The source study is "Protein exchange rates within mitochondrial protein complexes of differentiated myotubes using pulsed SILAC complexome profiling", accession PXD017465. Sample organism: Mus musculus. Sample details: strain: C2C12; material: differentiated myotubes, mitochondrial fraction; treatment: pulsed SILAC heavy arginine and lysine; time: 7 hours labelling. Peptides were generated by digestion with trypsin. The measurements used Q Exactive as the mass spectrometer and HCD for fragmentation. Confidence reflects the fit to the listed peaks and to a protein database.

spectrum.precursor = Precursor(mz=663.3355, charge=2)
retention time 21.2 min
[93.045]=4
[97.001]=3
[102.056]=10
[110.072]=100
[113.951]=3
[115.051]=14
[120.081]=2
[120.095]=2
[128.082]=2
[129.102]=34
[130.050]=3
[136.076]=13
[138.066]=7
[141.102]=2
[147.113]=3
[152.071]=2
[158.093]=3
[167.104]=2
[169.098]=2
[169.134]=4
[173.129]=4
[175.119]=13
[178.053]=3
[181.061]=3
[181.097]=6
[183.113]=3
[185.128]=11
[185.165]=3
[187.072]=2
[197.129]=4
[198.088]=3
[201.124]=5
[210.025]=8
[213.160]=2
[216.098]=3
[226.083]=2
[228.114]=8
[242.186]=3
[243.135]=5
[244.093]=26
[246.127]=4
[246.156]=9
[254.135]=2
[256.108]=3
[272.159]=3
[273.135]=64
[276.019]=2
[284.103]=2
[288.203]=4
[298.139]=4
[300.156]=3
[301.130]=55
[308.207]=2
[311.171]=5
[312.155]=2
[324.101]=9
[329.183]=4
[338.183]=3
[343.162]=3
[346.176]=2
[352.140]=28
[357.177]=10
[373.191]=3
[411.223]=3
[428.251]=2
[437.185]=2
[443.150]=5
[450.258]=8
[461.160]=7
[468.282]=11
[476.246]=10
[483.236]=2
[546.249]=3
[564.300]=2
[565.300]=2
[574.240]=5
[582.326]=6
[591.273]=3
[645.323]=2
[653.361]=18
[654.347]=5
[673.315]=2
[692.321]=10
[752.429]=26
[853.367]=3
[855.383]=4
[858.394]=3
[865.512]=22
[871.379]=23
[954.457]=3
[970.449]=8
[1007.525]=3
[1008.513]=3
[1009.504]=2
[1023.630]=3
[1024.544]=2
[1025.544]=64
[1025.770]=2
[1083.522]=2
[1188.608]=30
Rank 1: HYC[Carbamidomethyl]IVANPVSR[Label:13C(6)15N(4)]
P(correct): 99%
PTMs: carbamidomethylation on C3 and a heavy SILAC label on R11
Calculated mass: 1324.6586 Da
Bond coverage: 9 of 10
Protein's organism: Mus musculus
Measured neutral mass: 1324.656 Da
Stretches of unproven order: P8-V9
Fragment matches: 110.072 (imm H), 136.076 (imm Y), 169.134 (int. PV-CO), 185.128 (y1), 185.165 (int. IV-CO), 197.129 (int. PV), 213.160 (int. IV), 272.159 (y2), 273.135 (a2), 301.130 (b2), 311.171 (int. NPV), 324.101 (int. YC[Carbamidomethyl]), 373.191 (int. C[Carbamidomethyl]IV), 437.185 (int. YC[Carbamidomethyl]I), 443.150 (b3-H2O), 461.160 (b3), 468.282 (y4), 546.249 (a4), 565.300 (y5-NH3), 574.240 (b4), 582.326 (y5), 653.361 (y6), 673.315 (b5), 752.429 (y7), 858.394 (b7), 865.512 (y8), 1007.525 (y9-H2O), 1008.513 (y9-NH3), 1025.544 (y9), 1188.608 (y10)